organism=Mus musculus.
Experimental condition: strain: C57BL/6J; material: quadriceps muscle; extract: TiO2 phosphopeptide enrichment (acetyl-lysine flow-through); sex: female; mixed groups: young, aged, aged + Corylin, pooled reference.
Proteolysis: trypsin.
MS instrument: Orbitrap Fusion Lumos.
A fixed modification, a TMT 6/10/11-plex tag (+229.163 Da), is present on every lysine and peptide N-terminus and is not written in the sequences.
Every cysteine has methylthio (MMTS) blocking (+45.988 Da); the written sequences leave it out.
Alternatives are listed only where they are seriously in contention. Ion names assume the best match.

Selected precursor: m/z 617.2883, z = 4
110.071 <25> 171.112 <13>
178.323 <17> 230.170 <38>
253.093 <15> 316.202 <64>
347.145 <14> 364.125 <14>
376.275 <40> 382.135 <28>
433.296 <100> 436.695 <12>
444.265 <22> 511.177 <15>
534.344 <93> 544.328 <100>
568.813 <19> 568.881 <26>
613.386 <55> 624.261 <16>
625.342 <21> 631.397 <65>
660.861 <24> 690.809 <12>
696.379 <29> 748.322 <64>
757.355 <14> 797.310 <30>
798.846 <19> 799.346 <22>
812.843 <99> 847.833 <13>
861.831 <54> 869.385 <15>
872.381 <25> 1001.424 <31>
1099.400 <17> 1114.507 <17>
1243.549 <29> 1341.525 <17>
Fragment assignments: 376.275 y1+; 433.296 y2+; 534.344 y3+; 631.397 y4+; 316.202 y4++; 444.265 b2+; 1099.400 b7+; 1341.525 b9+; 797.310 b11++; 861.831 b12++; 613.386 y4-H2O+; 757.355 b5-H3PO4+; 872.381 b6-H3PO4+; 1001.424 b7-H3PO4+; 1114.507 b8-H3PO4+; 1243.549 b9-H3PO4+; 690.809 b10-H3PO4++; 748.322 b11-H3PO4++; 812.843 b12-H3PO4++; 869.385 b13-H3PO4++; 253.093 HD internal; 364.125 EHD-H2O internal; 382.135 EHD internal; 511.177 EHDE internal; 110.071 imm. H; 230.170 whole tag
Call: VDES(ph)DDEIEHDEIPTGK (prob. 0.99)
Modifications: phosphorylation on S4
Chemical formula: C95[13C]8H163N22[15N]2O43P
Calculated monoisotopic mass: 2465.1253 Da
Cleavages seen: 9 of 16
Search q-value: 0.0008
Measured neutral mass: 2465.124 Da
Cleavage: one end was not made by the enzyme
Residues whose order the peaks leave open: V1-D2, E3-E7, I8-E9, H10-D11